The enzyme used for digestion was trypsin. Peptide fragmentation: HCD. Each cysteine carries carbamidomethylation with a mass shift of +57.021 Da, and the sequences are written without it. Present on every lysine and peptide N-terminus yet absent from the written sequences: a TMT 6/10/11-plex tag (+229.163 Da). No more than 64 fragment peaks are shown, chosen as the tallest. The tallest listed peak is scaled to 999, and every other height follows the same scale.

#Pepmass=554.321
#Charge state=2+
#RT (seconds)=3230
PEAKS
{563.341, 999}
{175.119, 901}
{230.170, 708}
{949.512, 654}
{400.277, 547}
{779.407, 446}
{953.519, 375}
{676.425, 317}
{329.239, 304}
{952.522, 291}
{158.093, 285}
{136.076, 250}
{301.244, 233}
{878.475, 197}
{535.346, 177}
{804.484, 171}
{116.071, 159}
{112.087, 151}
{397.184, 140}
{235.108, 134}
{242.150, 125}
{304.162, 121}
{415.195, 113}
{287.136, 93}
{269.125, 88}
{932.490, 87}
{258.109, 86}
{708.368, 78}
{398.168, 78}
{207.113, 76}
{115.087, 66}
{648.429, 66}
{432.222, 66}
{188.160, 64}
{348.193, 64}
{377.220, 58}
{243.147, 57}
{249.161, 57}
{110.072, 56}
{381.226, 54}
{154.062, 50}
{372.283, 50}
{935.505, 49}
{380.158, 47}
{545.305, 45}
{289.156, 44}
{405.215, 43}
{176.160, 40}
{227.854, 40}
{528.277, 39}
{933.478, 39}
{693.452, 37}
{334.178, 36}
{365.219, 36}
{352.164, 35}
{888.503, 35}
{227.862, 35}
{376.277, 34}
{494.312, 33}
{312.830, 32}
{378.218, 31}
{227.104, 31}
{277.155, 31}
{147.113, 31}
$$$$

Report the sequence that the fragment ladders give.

The 2+ precursor ion, m/z 554.321, has neutral mass 1106.627 Da.

y ladder, read from the C-terminal end, beginning with water plus a proton (19.018):
y1 175.119: +156.101 = R
y2 304.162: +129.043 = E
y3 432.222: +128.060 = Q
y4 545.305: +113.083 = L/I
y5 708.368: +163.063 = Y
y6 779.407: +71.039 = A
MH+ exceeds the last y ion by 328.23, corresponding to V with the terminal +229.16

Reading from the N-terminal end, the b series starts at a proton (1.007):
b1 329.239: +328.232 = V with the terminal +229.16
b2 400.277: +71.038 = A
b3 563.341: +163.064 = Y
b4 676.425: +113.084 = L/I
b5 804.484: +128.059 = Q
Final b -> MH+ less water: 285.14 = maybe E + R, or V + W; order not shown

VAYIQER, calculated mass 1106.629 Da, is the peptide that was matched. Caveat: nothing in these steps tells L from I.

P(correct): 0.99
Peaks accounted for: 563.341 (b3) | 175.119 (y1) | 230.170 (intact tag) | 400.277 (b2) | 779.407 (y6) | 676.425 (b4) | 329.239 (b1) | 158.093 (y1-NH3) | 136.076 (immonium Y) | 301.244 (a1) | 535.346 (a3) | 804.484 (b5) | 112.087 (immonium R-NH3) | 235.108 (internal AY) | 242.150 (internal IQ) | 304.162 (y2) | 415.195 (y3-NH3) | 287.136 (y2-NH3) | 258.109 (internal QE) | 708.368 (y5) | 207.113 (internal AY-CO) | 648.429 (a4) | 432.222 (y3) | 348.193 (internal AYI) | 249.161 (internal YI-CO) | 372.283 (a2) | 545.305 (y4) | 405.215 (internal YIQ) | 528.277 (y4-NH3) | 277.155 (internal YI)